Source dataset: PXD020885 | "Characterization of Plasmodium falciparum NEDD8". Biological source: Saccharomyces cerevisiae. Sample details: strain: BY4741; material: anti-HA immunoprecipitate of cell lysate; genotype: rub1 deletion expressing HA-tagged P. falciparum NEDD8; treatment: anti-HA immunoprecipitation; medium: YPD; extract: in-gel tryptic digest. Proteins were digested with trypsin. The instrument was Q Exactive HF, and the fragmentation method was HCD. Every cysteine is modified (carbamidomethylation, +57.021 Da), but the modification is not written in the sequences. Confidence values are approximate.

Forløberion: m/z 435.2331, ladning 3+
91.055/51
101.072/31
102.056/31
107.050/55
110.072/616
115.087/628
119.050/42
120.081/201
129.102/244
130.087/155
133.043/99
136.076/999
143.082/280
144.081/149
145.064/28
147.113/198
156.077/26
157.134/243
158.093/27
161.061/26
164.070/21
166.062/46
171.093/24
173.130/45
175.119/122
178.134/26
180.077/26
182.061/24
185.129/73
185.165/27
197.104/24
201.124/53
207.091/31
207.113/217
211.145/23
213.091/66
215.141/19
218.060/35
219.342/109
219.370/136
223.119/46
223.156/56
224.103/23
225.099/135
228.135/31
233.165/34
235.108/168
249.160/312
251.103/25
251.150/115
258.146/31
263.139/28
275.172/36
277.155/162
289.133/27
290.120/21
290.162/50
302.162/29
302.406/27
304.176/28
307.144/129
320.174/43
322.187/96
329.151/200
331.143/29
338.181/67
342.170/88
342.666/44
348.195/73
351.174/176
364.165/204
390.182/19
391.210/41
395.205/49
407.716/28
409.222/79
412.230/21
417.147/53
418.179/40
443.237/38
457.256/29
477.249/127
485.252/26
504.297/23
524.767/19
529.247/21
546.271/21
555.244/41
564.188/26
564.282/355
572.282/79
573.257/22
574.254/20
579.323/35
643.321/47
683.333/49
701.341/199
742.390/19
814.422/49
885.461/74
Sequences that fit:
1. AALYALHSLGCK	firm, 99%
Calculated monoisotopic mass: 1302.6754 Da
Intensity explained: 73%
Bond coverage: 10 of 11
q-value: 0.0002
Protein match: Pentafunctional AROM polypeptide (ARO1, P08566)
Residues: 1440-1451
Organism: Saccharomyces cerevisiae
Measured neutral mass: 1302.677 Da
Residues the ladder does not order: none
Assignments: y_1 +K at 147.113, y_2 +C at 307.144, y_3 +G at 364.165, y_4 +L at 477.249, y_5 +S at 564.282, y_6 +H at 701.341, y_6++ at 351.174, y_7 +L at 814.422, y_7++ at 407.716, y_8 +A at 885.461, y_8++ at 443.237, y_9++ +Y at 524.767, b_2 +AA at 143.082, y_1-H2O at 129.102, y_1-NH3 at 130.087, y_2-H2O at 289.133, y_2-NH3 at 290.120, y_5-H2O at 546.271, y_6-H2O at 683.333, y_6-H2O++ at 342.170, a_2 at 115.087, int AL-CO at 157.134, int SL-CO at 173.130, int AL at 185.129, int HS-CO at 197.104, int SL at 201.124, int YA-CO at 207.113, int GC at 218.060, int LH-CO at 223.156, int HS at 225.099, int YA at 235.108, int LY-CO at 249.160, int LH at 251.150, int SLG at 258.146, int LY at 277.155, int LHS-H2O at 320.174, int ALH at 322.187, int LGC at 331.143, int LHS at 338.181, int HSLG at 395.205, int ALHS at 409.222, int SLGC at 418.179, int YALH at 485.252, immonium H at 110.072, immonium C(cam) at 133.043, immonium Y at 136.076